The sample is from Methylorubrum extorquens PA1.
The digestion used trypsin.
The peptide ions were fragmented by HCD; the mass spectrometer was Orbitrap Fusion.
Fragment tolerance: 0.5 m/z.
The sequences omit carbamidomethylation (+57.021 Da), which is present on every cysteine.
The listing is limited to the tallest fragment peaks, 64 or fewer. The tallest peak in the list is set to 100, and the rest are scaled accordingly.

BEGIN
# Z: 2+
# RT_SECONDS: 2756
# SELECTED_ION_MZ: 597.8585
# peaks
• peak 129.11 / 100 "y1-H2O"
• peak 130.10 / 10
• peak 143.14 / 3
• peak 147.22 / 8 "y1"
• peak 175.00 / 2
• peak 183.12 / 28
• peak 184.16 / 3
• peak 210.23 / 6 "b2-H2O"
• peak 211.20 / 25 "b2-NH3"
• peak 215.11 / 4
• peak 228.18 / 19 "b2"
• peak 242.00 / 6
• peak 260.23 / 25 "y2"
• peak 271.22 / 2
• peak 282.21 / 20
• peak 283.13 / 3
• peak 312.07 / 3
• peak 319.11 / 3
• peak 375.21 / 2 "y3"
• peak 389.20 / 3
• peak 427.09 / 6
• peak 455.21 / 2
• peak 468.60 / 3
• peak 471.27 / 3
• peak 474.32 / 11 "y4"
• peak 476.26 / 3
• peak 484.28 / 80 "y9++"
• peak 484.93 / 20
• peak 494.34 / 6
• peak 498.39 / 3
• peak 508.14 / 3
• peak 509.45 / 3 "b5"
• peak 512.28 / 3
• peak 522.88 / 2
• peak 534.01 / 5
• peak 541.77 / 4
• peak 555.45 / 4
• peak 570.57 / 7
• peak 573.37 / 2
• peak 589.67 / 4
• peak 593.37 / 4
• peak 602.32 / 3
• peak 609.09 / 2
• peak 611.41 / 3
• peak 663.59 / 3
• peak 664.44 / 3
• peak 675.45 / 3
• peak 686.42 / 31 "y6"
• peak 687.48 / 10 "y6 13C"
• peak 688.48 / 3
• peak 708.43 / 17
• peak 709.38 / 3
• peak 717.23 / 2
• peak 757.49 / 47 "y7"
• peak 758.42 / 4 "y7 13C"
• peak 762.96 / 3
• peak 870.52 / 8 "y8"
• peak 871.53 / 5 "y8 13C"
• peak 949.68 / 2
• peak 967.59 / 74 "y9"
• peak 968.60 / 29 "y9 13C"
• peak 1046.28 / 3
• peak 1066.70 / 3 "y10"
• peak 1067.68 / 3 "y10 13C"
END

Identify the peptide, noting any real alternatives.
{"KVPLAPDVDLK": 0.99}